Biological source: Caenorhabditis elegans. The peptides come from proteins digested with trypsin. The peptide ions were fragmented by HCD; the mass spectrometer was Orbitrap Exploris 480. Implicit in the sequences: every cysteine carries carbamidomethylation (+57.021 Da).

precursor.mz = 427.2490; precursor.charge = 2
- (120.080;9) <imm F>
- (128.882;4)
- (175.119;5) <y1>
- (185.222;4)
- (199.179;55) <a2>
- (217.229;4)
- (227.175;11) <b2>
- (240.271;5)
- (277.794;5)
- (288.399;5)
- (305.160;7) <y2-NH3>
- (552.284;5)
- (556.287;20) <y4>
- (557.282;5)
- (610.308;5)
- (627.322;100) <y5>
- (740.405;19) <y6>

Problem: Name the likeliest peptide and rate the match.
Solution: IIASFFR (very strong, 99%)

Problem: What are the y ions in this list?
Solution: y1, y4, y5 and y6.